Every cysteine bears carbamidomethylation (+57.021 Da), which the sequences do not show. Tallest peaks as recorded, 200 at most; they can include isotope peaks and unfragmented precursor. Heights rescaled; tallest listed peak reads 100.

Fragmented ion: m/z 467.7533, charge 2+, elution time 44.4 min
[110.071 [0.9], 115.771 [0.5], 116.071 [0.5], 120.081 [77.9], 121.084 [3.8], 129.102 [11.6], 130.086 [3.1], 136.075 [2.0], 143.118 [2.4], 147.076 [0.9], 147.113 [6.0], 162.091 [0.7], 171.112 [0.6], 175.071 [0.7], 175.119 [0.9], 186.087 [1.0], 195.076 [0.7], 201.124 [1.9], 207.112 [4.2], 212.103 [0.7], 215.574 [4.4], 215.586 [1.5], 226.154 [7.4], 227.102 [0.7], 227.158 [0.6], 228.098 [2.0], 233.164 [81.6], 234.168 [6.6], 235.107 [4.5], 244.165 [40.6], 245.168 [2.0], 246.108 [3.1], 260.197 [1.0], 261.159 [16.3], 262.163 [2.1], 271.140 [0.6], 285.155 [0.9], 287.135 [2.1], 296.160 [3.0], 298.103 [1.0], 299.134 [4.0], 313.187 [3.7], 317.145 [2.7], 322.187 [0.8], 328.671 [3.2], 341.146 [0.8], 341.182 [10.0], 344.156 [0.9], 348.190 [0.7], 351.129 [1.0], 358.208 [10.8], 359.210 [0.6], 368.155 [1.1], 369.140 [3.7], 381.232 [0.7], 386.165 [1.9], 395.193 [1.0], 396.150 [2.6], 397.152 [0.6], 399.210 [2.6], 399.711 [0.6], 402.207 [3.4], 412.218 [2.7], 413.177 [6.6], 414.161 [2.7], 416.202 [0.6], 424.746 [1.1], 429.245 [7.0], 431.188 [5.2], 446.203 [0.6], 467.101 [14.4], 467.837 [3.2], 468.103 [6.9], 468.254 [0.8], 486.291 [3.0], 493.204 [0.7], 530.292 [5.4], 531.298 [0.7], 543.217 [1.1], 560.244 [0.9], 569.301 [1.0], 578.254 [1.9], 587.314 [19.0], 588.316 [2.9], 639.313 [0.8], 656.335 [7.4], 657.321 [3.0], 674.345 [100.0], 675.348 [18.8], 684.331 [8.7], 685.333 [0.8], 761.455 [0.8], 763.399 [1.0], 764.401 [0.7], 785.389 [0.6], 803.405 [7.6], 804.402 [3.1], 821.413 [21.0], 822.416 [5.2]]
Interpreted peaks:
147.113	y1 +K
244.165	y2 +P
358.208	y3 +N
429.245	y4 +A
530.292	y5 +T
587.314	y6 +G
674.345	y7 +S
821.413	y8 +F
261.159	b2 +LF
348.190	b3 +S
129.102	y1-H2O
130.086	y1-NH3
226.154	y2-H2O
341.182	y3-NH3
412.218	y4-NH3
569.301	y6-H2O
285.155	y6-H2O 2+
656.335	y7-H2O
657.321	y7-NH3
328.671	y7-H2O 2+
803.405	y8-H2O
402.207	y8-H2O 2+
233.164	a2
186.087	internal-AN
207.112	internal-FS-CO
212.103	internal-NP
228.098	internal-SGT-H2O
235.107	internal-FS
246.108	internal-SGT
287.135	internal-TAN
317.145	internal-SGTA
344.156	internal-GTAN
120.081	imm. F
121.084	imm. F isotope
227.158	y2-H2O isotope
234.168	a2 isotope
245.168	y2 isotope
262.163	b2 isotope
359.210	y3 isotope
531.298	y5 isotope
588.316	y6 isotope
675.348	y7 isotope
804.402	y8-H2O isotope
822.416	y8 isotope
ID: LFSGTANPK (very high)
Modifications: none; Formula: C42H67N11O13; Error: +0.1 ppm; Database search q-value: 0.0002; Precursor neutral mass: 933.492 Da; Residues whose order the peaks leave open: none

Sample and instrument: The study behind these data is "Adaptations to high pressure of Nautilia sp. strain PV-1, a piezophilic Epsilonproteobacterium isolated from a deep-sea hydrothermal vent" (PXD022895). Sampled organism(s): Nautilia sp. PV-1. Sample conditions: strain: PV-1; material: cells; genome: NZ_CP026530. The proteins were cleaved with trypsin. For these measurements the instrument was Q Exactive HF.